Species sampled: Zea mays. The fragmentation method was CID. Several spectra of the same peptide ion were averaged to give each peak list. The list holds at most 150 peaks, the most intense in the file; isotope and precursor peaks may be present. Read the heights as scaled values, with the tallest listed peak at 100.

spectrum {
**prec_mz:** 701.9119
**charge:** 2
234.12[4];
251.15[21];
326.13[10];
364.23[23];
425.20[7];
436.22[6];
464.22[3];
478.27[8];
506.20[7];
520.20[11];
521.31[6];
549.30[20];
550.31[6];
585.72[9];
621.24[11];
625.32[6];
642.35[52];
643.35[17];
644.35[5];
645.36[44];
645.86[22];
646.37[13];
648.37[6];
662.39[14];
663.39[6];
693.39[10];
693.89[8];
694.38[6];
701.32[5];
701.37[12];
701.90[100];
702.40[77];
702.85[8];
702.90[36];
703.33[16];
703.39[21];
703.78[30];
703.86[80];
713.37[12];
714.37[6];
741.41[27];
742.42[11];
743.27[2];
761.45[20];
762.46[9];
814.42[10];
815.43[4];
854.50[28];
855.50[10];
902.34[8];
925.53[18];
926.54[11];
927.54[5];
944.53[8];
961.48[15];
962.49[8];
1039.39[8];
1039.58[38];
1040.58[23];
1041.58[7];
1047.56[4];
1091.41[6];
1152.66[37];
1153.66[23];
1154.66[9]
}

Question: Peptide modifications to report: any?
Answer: No modifications to list.

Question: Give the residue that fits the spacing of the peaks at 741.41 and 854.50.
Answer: Peak-to-peak difference 113.09; matches leucine or isoleucine (L/I), residue mass 113.08.

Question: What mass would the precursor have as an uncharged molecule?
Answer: It comes to 1401.809 Da, via (m/z − 1.00728) × 2.

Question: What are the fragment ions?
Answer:
ion	m/z
parent++	701.90
parent++ isotope	702.40
y6	642.35
y12++	645.36
y10	1039.58
y11	1152.66
parent++ 2nd isotope	702.90
y8	854.50
y7	741.41
y11 isotope	1153.66
y10 isotope	1040.58
b3	364.23
y12++ isotope	645.86
b2	251.15
b7	761.45
b5	549.30
y9	925.53
y6 isotope	643.35
b6	662.39
y12++ 2nd isotope	646.37
y9 isotope	926.54
y7 isotope	742.42
y8 isotope	855.50
parent-NH3++	693.39
b7 isotope	762.46
y11 2nd isotope	1154.66
b4	478.27
parent-NH3++ isotope	693.89
y10 2nd isotope	1041.58
y6-NH3	625.32
a5	521.31
parent-NH3++ 2nd isotope	694.38
b6 isotope	663.39
b5 isotope	550.31
internal-HLNA	436.22
y6 2nd isotope	644.35
y9 2nd isotope	927.54

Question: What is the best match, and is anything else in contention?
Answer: IHLNALVPAAVER, high

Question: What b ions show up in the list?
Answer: b2, b3, b4, b5, b6 and b7.

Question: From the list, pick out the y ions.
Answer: y6, y7, y8, y9, y10, y11 and y12.